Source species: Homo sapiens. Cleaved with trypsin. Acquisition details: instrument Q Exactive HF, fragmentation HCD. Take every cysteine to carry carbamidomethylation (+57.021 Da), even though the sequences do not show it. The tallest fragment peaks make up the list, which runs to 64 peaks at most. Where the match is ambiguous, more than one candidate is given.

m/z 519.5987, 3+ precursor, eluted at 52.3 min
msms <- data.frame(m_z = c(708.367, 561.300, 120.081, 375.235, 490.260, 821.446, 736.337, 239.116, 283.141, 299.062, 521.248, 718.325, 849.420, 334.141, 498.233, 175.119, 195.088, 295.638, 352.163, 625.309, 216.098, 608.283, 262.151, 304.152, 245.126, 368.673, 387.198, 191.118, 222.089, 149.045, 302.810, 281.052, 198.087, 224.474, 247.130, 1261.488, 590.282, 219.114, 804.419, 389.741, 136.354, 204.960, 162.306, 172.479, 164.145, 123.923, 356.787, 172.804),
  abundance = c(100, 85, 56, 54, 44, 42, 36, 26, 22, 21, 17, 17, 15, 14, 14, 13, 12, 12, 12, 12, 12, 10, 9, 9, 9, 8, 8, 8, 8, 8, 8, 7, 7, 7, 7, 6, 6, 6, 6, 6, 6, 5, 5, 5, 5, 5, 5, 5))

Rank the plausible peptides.
THPGQSQLFADLSR (prob. 0.99)

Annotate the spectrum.
imm. F: 120.081
y1: 175.119
int FA-CO: 191.118
int QS-H2O: 198.087
int QS: 216.098
int FA: 219.114
b2: 239.116
y2-NH3: 245.126
y2: 262.151
int PGQ: 283.141
b6-H2O 2+: 295.638
int FAD: 334.141
b7 2+: 368.673
y3: 375.235
y4: 490.260
int PGQSQ: 498.233
b5: 521.248
y5: 561.300
b6: 608.283
y6: 708.367
b7-H2O: 718.325
b7: 736.337
y7-NH3: 804.419
y7: 821.446
b8: 849.420

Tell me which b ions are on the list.
b2, b5, b6, b7 and b8.

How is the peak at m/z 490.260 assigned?
m/z 490.260 = y4; the last 4 residues (DLSR), charge 1+.